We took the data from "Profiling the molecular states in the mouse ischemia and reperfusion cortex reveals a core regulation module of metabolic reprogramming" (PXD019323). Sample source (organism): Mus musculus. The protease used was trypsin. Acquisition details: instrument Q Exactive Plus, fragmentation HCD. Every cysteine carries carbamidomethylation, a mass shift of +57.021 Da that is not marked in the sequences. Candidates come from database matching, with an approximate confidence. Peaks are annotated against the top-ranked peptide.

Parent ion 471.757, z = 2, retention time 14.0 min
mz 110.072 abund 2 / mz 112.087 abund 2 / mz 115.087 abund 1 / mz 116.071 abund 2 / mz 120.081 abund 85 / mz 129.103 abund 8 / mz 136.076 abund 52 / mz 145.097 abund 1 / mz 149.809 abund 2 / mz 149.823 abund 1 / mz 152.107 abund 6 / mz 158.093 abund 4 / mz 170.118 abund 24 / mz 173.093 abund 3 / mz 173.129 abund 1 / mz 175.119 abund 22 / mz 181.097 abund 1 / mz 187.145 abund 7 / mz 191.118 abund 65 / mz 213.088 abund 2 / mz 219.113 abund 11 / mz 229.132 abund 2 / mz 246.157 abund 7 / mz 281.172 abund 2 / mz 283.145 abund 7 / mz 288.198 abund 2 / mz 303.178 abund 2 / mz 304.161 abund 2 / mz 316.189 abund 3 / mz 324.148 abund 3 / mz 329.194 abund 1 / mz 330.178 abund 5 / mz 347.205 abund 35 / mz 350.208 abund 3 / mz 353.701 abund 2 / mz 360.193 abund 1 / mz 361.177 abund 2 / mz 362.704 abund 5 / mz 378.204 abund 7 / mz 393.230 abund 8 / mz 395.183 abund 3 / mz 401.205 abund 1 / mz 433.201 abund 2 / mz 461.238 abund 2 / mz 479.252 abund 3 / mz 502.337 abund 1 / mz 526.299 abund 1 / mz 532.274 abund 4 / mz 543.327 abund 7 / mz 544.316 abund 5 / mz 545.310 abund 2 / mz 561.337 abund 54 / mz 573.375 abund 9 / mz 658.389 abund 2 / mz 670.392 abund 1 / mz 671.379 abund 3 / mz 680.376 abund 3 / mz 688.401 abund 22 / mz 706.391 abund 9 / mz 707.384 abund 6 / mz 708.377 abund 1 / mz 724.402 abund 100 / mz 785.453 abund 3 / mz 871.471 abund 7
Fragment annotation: 112.087 is R-NH3 immonium | 120.081 is F immonium | 136.076 is Y immonium | 145.097 is int(TA-CO) | 158.093 is y(1)-NH3 | 173.093 is int(TA) | 175.119 is y(1) | 191.118 is a(2) | 219.113 is b(2) | 229.132 is y(2)-NH3 | 246.157 is y(2) | 281.172 is y(4)++ | 316.189 is int(K[hydroxyisobutyryl]T) | 329.194 is y(3)-H2O | 330.178 is y(3)-NH3 | 347.205 is y(3) | 350.208 is int(YK[hydroxyisobutyryl]-CO) | 353.701 is y(5)-H2O++ | 362.704 is y(5)++ | 378.204 is int(YK[hydroxyisobutyryl]) | 461.238 is int(YK[hydroxyisobutyryl]T-H2O) | 479.252 is int(YK[hydroxyisobutyryl]T) | 543.327 is y(4)-H2O | 544.316 is y(4)-NH3 | 561.337 is y(4) | 706.391 is y(5)-H2O | 724.402 is y(5) | 871.471 is y(6)
Peptide call: AFYK[hydroxyisobutyryl]TAR (high)
Monoisotopic mass: 941.4971 Da
Share of listed intensity explained: 77%
Protein: Synaptobrevin homolog YKT6 (Ykt6, Q9CQW1)
Residues: 183-189
Organism: Mus musculus
Precursor neutral mass: 941.499 Da